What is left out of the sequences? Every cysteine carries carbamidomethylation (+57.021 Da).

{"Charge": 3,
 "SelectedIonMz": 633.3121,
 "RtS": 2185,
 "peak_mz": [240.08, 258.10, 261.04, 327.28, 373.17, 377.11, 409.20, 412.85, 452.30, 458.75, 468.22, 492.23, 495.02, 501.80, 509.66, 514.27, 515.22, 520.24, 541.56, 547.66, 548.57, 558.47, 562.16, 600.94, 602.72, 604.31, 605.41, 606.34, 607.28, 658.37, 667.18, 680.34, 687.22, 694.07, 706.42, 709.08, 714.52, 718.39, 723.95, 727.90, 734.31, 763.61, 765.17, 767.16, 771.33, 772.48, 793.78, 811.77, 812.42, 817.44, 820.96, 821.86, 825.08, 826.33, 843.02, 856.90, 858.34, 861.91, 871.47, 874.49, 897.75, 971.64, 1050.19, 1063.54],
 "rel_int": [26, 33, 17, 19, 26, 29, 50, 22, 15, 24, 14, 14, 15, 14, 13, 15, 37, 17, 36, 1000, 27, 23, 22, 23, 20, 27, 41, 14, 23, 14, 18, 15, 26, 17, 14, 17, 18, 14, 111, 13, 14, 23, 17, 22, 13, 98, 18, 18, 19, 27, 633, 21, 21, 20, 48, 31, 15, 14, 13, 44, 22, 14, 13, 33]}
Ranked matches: {"EQPPSLTRN[Deamidated]GPLSCGQR": "strong"}
Modified residues: deamidation on N9
Error: +1.7 ppm
Cleavages seen: 6 of 16
Source protein: Coagulation factor XII (F12, P00748)
Species: Homo sapiens
Neutral mass: 1896.914 Da
Annotation:
* 240.08 = b2-H2O
* 258.10 = b2
* 409.20 = y7++
* 547.66 = y15+++
* 607.28 = y5
* 723.95 = y13++
* 772.48 = y14++
* 817.44 = y7
* 820.96 = y15++
* 874.49 = y8
* 1063.54 = b10-H2O

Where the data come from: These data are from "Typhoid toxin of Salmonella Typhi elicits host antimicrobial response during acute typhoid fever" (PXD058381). The sample was prepared from Homo sapiens. Experimental condition: material: blood plasma, immunodepleted of 14 abundant proteins. The digest was prepared with trypsin. MS2 spectra: CID, acquired on LTQ Orbitrap Elite. The fragment scans are low resolution (about ±0.5 m/z).